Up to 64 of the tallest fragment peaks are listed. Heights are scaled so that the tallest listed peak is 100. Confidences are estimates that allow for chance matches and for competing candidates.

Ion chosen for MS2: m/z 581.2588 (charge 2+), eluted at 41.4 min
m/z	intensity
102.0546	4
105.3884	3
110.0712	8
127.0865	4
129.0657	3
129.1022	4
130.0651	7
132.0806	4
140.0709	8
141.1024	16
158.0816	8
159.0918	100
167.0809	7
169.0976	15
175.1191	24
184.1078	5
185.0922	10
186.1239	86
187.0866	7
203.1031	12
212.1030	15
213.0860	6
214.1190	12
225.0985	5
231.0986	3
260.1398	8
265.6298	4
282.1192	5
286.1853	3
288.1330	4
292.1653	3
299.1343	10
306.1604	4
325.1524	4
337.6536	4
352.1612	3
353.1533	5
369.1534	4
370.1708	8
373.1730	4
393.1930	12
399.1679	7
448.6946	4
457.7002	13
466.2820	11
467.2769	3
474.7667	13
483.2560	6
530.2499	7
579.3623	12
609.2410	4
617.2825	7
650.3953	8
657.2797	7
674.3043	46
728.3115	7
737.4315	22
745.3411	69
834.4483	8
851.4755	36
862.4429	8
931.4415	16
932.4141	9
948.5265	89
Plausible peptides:
1. ETWAGSHSMR	very high
Cleavages seen: 8 of 9
Peak labels:
immonium W 159.0918
y7 745.3411
y6 674.3043
y1 175.1191
y8-NH3(2+) 457.7002
a2 203.1031
y3 393.1930
immonium H 110.0712
y7-NH3 728.3115
y5 617.2825
y4 530.2499
b3-H2O 399.1679
y6-NH3 657.2797
b2-H2O 213.0860
GSH internal 282.1192
y2 306.1604
GSHS internal 369.1534
y7(2+) 373.1730
a1 102.0546
y6(2+) 337.6536
b2 231.0986
Likely also present: NVPNSAIYKR [z=2] - b2 214.1190, y4 579.3623, y5 650.3953, y6 737.4315, y7 851.4755, y8 948.5265

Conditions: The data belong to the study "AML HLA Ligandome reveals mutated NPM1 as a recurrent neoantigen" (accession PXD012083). Organism of origin: Homo sapiens. The sample: material: peripheral blood mononuclear cells; clinical group: acute myeloid leukemia; extract: HLA-bound peptides (immunoprecipitation). The samples were not digested with a protease. How were the ions fragmented? By HCD.